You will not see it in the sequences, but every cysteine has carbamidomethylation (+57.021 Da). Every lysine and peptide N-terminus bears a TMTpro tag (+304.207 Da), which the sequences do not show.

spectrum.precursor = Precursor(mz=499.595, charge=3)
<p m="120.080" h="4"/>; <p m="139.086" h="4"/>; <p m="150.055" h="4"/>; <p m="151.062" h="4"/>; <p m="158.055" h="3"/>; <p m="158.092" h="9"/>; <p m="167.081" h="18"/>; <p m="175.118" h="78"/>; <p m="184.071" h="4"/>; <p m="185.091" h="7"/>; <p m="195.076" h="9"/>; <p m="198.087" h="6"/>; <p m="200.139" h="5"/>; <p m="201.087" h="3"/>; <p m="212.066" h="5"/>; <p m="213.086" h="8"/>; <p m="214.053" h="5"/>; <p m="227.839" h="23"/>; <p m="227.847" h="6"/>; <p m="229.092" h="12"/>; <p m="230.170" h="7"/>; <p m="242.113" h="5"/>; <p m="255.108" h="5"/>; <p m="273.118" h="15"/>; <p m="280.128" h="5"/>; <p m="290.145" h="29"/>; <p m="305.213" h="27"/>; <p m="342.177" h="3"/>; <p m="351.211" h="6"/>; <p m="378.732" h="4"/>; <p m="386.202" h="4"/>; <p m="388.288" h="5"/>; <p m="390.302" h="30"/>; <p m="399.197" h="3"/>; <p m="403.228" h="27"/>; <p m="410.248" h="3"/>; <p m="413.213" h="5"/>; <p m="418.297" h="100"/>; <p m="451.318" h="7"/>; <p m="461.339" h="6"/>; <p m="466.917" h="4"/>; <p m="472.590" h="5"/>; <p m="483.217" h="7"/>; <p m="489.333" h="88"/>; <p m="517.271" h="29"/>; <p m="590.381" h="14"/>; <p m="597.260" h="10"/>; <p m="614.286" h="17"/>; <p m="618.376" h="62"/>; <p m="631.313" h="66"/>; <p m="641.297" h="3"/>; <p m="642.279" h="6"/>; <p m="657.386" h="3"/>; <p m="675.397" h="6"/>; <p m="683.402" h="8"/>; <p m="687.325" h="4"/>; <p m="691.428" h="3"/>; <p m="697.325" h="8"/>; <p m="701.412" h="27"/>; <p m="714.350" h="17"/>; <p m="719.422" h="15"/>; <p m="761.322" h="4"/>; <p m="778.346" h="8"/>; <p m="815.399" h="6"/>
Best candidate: LAETM(ox)NNIDR - 0.99
Modifications: oxidation on M5
Theoretical neutral mass: 1495.7625 Da
Share of listed intensity explained: 75%
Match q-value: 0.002
Protein's organism: Homo sapiens
Observed mass: 1495.763 Da
Assigned peaks: 158.092: y1-NH3; 175.118: y1; 201.087: int. AE; 229.092: int. NN; 273.118: y2-NH3; 290.145: y2; 305.213: whole tag; 342.177: int. NNI; 386.202: y3-NH3; 390.302: a1; 403.228: y3; 418.297: b1; 461.339: a2; 489.333: b2; 517.271: y4; 590.381: a3; 614.286: y5-NH3; 618.376: b3; 631.313: y5; 691.428: a4; 701.412: b4-H2O; 714.350: y6-CH4SO; 719.422: b4; 761.322: y6-NH3; 778.346: y6; 815.399: y7-CH4SO

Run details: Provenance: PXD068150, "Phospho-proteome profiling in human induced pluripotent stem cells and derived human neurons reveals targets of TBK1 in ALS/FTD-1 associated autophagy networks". The sample under study is from Homo sapiens. Recorded for this sample: method: TMTpro 18-plex, Orbitrap HCD MS2. Protease used: trypsin. MS2 fragmentation method: HCD.